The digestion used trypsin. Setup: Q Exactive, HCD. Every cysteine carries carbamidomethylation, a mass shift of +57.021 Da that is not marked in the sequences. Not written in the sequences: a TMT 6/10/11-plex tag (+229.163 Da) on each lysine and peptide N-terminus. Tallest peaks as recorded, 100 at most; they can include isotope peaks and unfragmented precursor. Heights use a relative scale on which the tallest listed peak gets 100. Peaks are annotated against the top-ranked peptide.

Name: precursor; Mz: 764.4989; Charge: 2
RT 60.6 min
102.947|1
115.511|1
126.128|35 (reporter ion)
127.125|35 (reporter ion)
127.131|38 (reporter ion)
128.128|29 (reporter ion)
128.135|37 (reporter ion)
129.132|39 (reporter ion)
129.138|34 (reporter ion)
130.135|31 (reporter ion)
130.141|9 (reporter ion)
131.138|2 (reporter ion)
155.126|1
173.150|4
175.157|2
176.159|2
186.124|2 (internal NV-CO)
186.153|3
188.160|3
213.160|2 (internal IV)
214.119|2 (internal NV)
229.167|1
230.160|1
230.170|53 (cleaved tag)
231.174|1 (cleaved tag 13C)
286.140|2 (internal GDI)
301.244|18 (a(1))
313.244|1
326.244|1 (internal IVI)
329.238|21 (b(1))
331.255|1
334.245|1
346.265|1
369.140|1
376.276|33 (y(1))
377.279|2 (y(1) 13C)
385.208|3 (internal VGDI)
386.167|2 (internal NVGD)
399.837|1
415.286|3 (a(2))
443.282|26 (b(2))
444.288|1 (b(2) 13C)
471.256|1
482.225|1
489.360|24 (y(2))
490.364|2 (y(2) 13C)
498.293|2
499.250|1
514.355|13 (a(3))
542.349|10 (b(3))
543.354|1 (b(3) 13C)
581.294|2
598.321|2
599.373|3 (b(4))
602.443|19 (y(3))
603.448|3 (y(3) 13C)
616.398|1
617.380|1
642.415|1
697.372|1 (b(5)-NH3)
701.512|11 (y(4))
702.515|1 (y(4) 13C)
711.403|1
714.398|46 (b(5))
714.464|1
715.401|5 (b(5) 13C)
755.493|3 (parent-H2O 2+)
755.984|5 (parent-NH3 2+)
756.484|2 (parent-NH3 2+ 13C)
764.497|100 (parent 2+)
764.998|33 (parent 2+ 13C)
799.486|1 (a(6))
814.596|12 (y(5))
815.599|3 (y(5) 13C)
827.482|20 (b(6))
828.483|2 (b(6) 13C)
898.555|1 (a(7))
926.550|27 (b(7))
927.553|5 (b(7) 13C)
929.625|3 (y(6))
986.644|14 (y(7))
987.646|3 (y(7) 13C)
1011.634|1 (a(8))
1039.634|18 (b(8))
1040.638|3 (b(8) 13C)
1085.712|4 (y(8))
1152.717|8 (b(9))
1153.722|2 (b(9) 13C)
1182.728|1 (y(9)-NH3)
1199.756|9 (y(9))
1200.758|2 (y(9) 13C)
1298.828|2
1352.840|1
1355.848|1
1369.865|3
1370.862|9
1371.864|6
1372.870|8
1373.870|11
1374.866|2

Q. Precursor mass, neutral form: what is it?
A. The expression (m/z − 1.00728) × 2 evaluates to 1526.983 Da.

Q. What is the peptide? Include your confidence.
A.
#1 VNVGDIVIIK - 99%

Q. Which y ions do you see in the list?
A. y1, y2, y3, y4, y5, y6, y7, y8 and y9.

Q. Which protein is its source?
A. Phospholipid-transporting ATPase (Atp8a1, A6JDA0), residues 151 to 160.